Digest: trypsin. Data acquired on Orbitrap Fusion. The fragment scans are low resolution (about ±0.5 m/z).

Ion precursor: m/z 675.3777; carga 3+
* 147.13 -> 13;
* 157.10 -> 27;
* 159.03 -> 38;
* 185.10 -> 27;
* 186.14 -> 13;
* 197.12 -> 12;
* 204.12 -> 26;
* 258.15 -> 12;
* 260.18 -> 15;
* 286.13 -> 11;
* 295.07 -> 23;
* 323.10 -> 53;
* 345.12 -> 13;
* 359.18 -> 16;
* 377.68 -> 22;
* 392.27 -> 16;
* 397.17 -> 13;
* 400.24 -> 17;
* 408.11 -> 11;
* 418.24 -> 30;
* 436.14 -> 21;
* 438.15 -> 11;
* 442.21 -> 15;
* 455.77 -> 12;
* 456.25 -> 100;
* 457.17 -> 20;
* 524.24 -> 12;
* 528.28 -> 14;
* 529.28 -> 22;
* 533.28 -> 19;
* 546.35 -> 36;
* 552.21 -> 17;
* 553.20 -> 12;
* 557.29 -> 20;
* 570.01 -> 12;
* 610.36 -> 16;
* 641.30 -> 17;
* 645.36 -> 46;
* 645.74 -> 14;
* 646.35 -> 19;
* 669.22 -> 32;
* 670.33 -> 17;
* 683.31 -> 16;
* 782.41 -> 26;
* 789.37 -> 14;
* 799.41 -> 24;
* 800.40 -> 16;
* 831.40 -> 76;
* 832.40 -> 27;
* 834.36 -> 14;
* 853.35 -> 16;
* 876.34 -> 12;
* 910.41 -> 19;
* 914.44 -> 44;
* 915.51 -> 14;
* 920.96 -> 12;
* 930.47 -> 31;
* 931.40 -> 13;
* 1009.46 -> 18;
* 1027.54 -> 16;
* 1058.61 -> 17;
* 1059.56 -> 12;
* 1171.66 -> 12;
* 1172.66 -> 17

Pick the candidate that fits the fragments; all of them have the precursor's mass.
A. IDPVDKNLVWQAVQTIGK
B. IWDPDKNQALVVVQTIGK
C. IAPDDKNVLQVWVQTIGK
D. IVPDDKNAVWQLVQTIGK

Answer: C
Matched b and y ions per candidate: 10 for A, 9 for B, 16 for C and 12 for D.

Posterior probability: 0.99
Ions assigned:
| m/z | ion |
|---|---|
| 831.40 | y7 |
| 323.10 | y6(2+) |
| 645.36 | y6 |
| 159.03 | imm. W |
| 546.35 | y5 |
| 669.22 | prec-H2O(3+) |
| 930.47 | y8 |
| 418.24 | y4 |
| 832.40 | y7 13C |
| 185.10 | b2 |
| 157.10 | a2 |
| 204.12 | y2 |
| 377.68 | b7(2+) |
| 529.28 | y5-NH3 |
| 1058.61 | y9 |
| 400.24 | y4-H2O |
| 853.35 | b8 |
| 528.28 | y5-H2O |
| 397.17 | b4 |
| 147.13 | y1 |
| 931.40 | y8 13C |
| 1059.56 | y9 13C |
| 920.96 | y16(2+) |
| 1171.66 | y10 |